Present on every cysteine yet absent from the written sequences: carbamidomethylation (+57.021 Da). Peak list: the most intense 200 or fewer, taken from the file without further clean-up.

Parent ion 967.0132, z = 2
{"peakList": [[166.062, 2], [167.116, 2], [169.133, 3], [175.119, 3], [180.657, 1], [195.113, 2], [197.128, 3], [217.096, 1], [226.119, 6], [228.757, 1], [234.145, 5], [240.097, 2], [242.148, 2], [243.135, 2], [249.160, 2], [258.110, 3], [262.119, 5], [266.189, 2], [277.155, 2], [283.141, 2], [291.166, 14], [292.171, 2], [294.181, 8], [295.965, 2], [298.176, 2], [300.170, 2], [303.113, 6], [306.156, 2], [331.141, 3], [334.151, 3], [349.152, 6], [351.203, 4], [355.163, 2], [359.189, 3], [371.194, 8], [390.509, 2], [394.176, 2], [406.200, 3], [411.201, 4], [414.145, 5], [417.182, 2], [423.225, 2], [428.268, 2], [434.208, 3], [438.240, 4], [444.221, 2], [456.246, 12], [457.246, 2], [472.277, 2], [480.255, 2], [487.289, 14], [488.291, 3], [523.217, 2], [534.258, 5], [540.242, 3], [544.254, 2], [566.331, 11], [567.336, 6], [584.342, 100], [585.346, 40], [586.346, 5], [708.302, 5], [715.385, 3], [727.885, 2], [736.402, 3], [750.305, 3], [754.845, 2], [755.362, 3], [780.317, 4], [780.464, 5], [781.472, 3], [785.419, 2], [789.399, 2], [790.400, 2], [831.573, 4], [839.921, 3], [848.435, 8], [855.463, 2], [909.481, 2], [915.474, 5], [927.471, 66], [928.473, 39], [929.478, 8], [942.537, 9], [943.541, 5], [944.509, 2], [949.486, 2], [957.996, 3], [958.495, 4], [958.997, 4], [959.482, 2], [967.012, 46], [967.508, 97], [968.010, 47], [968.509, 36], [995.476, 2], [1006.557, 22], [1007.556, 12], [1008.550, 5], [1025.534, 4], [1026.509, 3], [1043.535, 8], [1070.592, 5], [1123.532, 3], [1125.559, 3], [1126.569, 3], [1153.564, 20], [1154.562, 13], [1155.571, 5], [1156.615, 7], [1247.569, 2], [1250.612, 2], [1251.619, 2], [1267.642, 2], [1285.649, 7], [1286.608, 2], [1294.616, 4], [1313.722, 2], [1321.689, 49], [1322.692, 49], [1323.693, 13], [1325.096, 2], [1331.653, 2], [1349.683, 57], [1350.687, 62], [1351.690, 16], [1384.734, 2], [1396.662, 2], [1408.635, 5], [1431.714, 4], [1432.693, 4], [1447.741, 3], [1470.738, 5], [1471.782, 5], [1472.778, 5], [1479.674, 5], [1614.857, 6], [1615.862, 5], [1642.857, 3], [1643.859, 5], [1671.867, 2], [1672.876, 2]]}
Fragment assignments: 167.12 = internal PP-CO, 169.13 = internal PV-CO, 195.11 = internal PP, 197.13 = internal PV, 234.15 = y2, 262.12 = b2, 291.17 = y3, 292.17 = y3 isotope, 294.18 = internal PVP, 298.18 = internal SLP, 331.14 = b3-H2O, 349.15 = b3, 351.20 = internal PPVG, 423.23 = internal PEPV, 444.22 = b4-H2O, 487.29 = y5, 488.29 = y5 isotope, 566.33 = y6-H2O, 567.34 = y6-H2O isotope, 584.34 = y6, 585.35 = y6 isotope, 586.35 = y6 2nd isotope, 715.39 = b6, 727.89 = y14-NH3++, 736.40 = y14++, 780.46 = y8, 781.47 = y8 isotope, 927.47 = b8, 928.47 = b8 isotope, 929.48 = b8 2nd isotope, 958.00 = parent-H2O++, 958.50 = parent-NH3++, 959.00 = parent-NH3++ isotope, 967.01 = parent++, 967.51 = parent++ isotope, 968.01 = parent++ 2nd isotope, 968.51 = parent++ 3rd isotope, 1006.56 = y10, 1007.56 = y10 isotope, 1153.56 = b10, 1154.56 = b10 isotope, 1155.57 = b10 2nd isotope, 1250.61 = b11, 1251.62 = b11 isotope, 1321.69 = a12, 1322.69 = a12 isotope, 1323.69 = a12 2nd isotope, 1349.68 = b12, 1350.69 = b12 isotope, 1351.69 = b12 2nd isotope, 1471.78 = y14, 1472.78 = y14 isotope, 1614.86 = a15, 1615.86 = a15 isotope, 1642.86 = b15, 1643.86 = b15 isotope
Top hit: FNSLPRPDPEPVPPVGSK (very high)
Modified residues: none | Theoretical neutral mass: 1932.0105 Da | Backbone bonds with an ion: 11 of 17 | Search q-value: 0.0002 | Species: Homo sapiens | Precursor neutral mass: 1932.012 Da | Order not shown by the fragments: F1-N2, P5-R6, P7-D8, P9-E10, P14-V15, S17-K18

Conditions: The sample is from Homo sapiens. Flag immunoprecipitation-mass spectrometry was used to find proteins that interact with CDK4, seeking deubiquitinases that control CDK4 stability. HEK-293T cells were transfected with Flag-tagged CDK4 or an empty Flag vector and the anti-Flag pull-downs were compared. Experimental condition: strain: HEK-293T; material: cells; genotype: Flag empty vector; treatment: anti-Flag immunoprecipitation; time: 48 h after transfection; extract: Flag M2-agarose pull-down, SDS-PAGE. Proteins were subjected to digestion with trypsin. Setup: Orbitrap Fusion Lumos, HCD.